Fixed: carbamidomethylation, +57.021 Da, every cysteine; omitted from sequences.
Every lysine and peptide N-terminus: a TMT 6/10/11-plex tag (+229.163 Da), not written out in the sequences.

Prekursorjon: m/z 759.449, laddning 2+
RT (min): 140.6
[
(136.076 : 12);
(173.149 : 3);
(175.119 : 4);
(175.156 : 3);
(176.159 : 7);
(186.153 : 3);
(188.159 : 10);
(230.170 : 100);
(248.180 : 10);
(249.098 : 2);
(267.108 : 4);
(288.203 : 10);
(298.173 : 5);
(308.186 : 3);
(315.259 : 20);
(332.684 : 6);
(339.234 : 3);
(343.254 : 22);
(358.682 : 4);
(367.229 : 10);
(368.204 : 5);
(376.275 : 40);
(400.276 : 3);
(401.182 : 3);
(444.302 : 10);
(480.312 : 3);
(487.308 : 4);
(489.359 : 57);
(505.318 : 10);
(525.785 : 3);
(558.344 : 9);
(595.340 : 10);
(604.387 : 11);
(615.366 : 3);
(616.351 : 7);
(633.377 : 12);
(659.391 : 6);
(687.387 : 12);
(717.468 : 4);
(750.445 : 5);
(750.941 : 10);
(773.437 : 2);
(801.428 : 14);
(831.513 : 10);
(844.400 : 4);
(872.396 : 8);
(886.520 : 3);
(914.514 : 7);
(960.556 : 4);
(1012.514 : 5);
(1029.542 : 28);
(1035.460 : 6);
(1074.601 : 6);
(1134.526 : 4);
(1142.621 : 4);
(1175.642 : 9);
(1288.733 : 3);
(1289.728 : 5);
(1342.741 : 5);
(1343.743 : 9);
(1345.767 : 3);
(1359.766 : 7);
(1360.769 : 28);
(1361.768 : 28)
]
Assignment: LTNENLDLK (confident)
Molecular formula: C61[13C]8H118N14[15N]2O21
Calculated monoisotopic mass: 1516.8867 Da
Share of listed intensity explained: 60%
Species: Homo sapiens
Fragment ions: 230.170: whole tag, 489.359: y2, 376.275: y1, 1029.542: b7, 343.254: b1, 315.259: a1, 801.428: b5, 687.387: b4, 604.387: y3, 444.302: b2, 831.513: y5, 750.941: parent-NH3++, 1175.642: y8, 558.344: b3, 914.514: b6, 1074.601: y7, 659.391: a4, 1012.514: b7-NH3, 750.445: parent-H2O++, 1142.621: b8, 717.468: y4, 960.556: y6, 886.520: a6, 773.437: a5

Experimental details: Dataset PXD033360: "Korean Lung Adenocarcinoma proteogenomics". The sample originates from Homo sapiens. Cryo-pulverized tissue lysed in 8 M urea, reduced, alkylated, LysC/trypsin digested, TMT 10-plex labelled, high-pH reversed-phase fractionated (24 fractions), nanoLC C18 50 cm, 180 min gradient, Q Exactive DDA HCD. Digested with trypsin. Note that the data were acquired on Q Exactive with HCD fragmentation.